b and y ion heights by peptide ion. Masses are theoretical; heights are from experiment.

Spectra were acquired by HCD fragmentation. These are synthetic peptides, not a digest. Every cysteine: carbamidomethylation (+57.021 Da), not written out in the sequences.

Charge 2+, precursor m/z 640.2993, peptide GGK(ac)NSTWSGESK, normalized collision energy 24
115.050 20 b2
147.113 60 y1
234.145 330 y2
285.156 999 b3
363.187 40 y3
399.199 230 b4
420.209 230 y4
441.204 30 y8^2+
486.231 140 b5
507.241 490 y5
583.278 390 y10^2+
587.278 60 b6
611.789 80 y11^2+
693.320 420 y6
773.358 70 b7
794.368 400 y7
860.390 40 b8
881.400 589 y8
917.411 10 b9
995.443 969 y9
1046.454 70 b10
1133.486 20 b11

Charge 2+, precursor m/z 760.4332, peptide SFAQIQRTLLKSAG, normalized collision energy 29
234.108 87 y3
235.108 348 b2
306.145 174 b3
362.203 478 y4
434.203 217 b4
466.751 87 b8^2+
475.287 130 y5
523.293 87 b9^2+
547.287 87 b5
579.835 43 b10^2+
607.864 87 y11^2+
643.383 174 y12^2+
643.883 174 b11^2+
687.399 825 b12^2+
722.917 348 b13^2+
831.447 87 b7
845.520 87 y8
932.495 130 b8
973.579 174 y9
1045.579 434 b9
1086.663 130 y10
1158.663 999 b10
1214.722 87 y11
1285.759 87 y12
1286.758 174 b11

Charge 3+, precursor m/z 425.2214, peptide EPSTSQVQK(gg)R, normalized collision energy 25
175.119 140 y1
209.132 30 y2^2+
227.103 20 b2
273.161 80 y3^2+
322.696 220 y4^2+
386.725 140 y5^2+
417.257 390 y2
430.241 909 y6^2+
480.765 340 y7^2+
524.281 719 y8^2+
545.315 999 y3
572.807 60 y9^2+
630.273 80 b6
644.384 679 y4
772.442 150 y5
859.474 200 y6

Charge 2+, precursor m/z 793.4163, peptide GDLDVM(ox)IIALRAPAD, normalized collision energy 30
173.056 50 b2
205.082 30 y2
286.140 190 b3
302.135 420 y3
373.172 170 y4
401.167 400 b4
413.743 20 y8^2+
500.235 210 b5
529.273 539 y5
642.357 400 y6
647.271 210 b6
713.394 999 y7
760.355 160 b7
826.478 999 y8
873.439 60 b8
939.562 629 y9
944.476 60 b9
1086.598 589 y10
1185.666 90 y11
1213.661 120 b11
1284.698 100 b12
1300.693 90 y12

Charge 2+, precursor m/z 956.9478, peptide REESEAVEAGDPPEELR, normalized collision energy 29
175.119 20 y1
288.203 40 y2
415.194 20 b3
417.246 10 y3
631.268 20 b5
740.394 999 y6
930.416 30 b8
1173.502 879 b11
1625.693 10 b15

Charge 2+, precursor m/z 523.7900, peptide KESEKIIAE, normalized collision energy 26
148.060 384 y1
219.098 999 y2
258.145 77 b2
332.182 154 y3
414.745 307 b7^2+
450.263 461 b8^2+
474.219 154 b4
602.314 154 b5
715.398 384 b6
789.435 615 y7
828.483 692 b7
899.520 230 b8
918.478 768 y8

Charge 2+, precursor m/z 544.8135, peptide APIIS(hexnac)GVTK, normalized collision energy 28
169.097 999 b2
248.160 90 y2
282.181 969 b3
347.229 70 y3
395.265 330 b4
404.250 759 y4
509.295 80 y8^2+
694.362 420 y5
807.446 400 y6
920.530 220 y7

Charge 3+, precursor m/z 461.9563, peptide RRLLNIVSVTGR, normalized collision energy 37
157.108 80 b2^2+
175.119 210 y1
213.650 30 b3^2+
232.140 50 y2
270.192 30 b4^2+
327.214 340 b5^2+
333.188 170 y3
383.756 150 b6^2+
432.257 150 y4
433.290 120 b7^2+
476.806 280 b8^2+
519.289 999 y5
526.340 70 b9^2+
539.378 20 b4
576.864 30 b10^2+
605.375 40 b11^2+
614.380 70 y11^2+
618.357 420 y6
653.421 60 b5
731.441 70 y7
766.505 30 b6
845.484 40 y8
958.568 20 y9
1071.652 20 y10

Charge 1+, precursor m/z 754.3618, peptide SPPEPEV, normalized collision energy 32
185.092 420 b2
247.129 30 y2
282.145 220 b3
344.182 999 y3
411.187 500 b4
570.277 160 y5
637.283 30 b6
667.330 450 y6

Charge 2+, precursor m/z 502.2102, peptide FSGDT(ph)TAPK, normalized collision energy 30
147.113 110 y1
235.108 430 b2
244.166 639 y2
315.203 150 y3
385.160 20 y7^2+
407.156 40 b4
416.250 180 y4
428.676 110 y8^2+
597.264 30 y5
712.291 60 y6
769.313 869 y7
856.345 999 y8

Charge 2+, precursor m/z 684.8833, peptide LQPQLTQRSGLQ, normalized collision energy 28
147.076 50 y1
242.150 220 b2
339.203 50 b3
555.307 40 b10^2+
560.315 30 y5
564.312 999 y10^2+
688.374 30 y6
789.421 140 y7
902.505 180 y8
965.553 10 b8
1030.564 40 y9
1109.606 20 b10
1127.617 659 y10

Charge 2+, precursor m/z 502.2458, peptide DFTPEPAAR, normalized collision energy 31
175.119 40 y1
207.627 20 y4^2+
263.103 370 b2
317.193 10 y3
320.674 360 y6^2+
364.150 130 b3
371.198 160 y7^2+
414.246 460 y4
543.289 90 y5
640.341 999 y6
741.389 150 y7

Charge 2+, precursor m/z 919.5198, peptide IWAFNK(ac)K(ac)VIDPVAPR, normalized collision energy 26
175.119 30 y1
272.172 420 y2
300.171 230 b2
343.209 220 y3
371.208 250 b3
518.276 40 b4
539.330 999 y5
603.864 50 y10^2+
632.319 80 b5
654.357 420 y6
660.885 50 y11^2+
734.420 60 y12^2+
767.441 370 y7
769.938 50 y13^2+
802.425 120 b6
862.978 70 y14^2+
866.509 430 y8
972.530 120 b7
1036.615 420 y9
1071.599 150 b8
1184.683 90 b9
1206.720 190 y10
1299.710 110 b10
1320.763 270 y11
1467.832 180 y12
1495.831 20 b12
1538.869 200 y13
1566.868 20 b13

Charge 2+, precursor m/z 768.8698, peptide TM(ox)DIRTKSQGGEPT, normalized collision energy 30
120.066 20 y1
217.118 999 y2
249.090 60 b2
364.117 50 b3
460.204 20 y5
539.271 20 b9^2+
587.315 130 y11^2+
588.262 20 y6
596.293 20 b11^2+
633.302 40 b5
644.828 20 y12^2+
660.814 430 b12^2+
675.294 30 y7
709.341 140 b13^2+
718.346 20 y13^2+
734.350 20 b6
862.445 50 b7
949.477 30 b8
1077.536 40 b9
1173.622 30 y11
1191.579 30 b11
1320.621 340 b12